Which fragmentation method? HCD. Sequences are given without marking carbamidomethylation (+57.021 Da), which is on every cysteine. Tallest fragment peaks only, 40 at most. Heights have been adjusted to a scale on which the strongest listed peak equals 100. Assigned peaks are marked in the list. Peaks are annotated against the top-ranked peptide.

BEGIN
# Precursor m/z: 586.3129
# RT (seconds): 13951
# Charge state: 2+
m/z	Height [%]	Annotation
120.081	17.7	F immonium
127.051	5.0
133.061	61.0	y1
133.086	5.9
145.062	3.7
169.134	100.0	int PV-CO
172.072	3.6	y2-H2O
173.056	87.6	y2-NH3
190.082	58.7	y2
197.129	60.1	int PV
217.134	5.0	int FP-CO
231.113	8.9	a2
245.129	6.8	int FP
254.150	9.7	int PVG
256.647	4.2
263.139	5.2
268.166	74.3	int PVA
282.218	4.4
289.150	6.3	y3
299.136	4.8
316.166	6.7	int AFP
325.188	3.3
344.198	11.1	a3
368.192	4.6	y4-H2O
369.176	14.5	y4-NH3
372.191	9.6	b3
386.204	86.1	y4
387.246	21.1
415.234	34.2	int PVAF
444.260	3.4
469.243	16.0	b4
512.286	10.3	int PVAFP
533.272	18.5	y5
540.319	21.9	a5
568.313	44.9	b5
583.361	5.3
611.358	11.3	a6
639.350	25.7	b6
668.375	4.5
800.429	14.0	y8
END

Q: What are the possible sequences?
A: [Gln->pyro-Glu]-QFLPVAFPVGN 99%